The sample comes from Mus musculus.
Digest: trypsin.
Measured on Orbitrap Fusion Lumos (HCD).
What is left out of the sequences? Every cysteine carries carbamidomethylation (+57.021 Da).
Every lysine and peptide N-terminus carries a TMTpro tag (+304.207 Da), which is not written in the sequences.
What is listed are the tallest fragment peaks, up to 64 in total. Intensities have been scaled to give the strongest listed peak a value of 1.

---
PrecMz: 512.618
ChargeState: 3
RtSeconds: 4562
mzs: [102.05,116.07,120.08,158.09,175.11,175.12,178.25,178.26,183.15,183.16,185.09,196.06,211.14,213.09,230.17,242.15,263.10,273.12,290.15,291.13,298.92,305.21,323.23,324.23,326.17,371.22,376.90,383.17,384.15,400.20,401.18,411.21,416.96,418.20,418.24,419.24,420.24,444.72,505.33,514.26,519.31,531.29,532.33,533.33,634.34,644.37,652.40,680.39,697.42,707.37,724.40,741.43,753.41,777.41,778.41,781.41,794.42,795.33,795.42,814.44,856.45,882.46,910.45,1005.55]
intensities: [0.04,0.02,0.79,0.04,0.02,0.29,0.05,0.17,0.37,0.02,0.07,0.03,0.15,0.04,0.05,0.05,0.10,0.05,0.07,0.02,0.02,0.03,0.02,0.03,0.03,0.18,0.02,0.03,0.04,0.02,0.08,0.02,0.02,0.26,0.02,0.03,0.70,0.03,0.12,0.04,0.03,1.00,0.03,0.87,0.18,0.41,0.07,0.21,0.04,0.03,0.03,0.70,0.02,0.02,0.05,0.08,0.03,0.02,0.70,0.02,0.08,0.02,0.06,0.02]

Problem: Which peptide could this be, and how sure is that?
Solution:
  DLFDPIIQDR, almost certain

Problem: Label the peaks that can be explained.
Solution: 531.29 (y4), 533.33 (b2), 120.08 (imm F), 741.43 (y6), 420.24 (b1), 795.42 (b4), 644.37 (y5), 183.15 (int. PI-28), 175.12 (y1), 418.20 (y3), 680.39 (b3), 371.22 (y6(2+)), 211.14 (int. PI), 505.33 (a2), 263.10 (int. FD), 401.18 (y3-17), 856.45 (y7), 185.09 (int. DP-28), 290.15 (y2), 652.40 (a3), 242.15 (int. IQ), 273.12 (y2-17), 158.09 (y1-17), 514.26 (y4-17), 213.09 (int. DP), 324.23 (int. PII), 724.40 (y6-17), 305.21 (tag ion), 326.17 (int. DPI), 400.20 (y3-18), 1005.55 (b6), 777.41 (b4-18)

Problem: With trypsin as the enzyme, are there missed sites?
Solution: No missed sites.

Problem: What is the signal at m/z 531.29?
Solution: m/z 531.29, ion y4, the last 4 residues (IQDR), charge 1+.

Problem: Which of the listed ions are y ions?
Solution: y1, y2, y3, y4, y5, y6 and y7.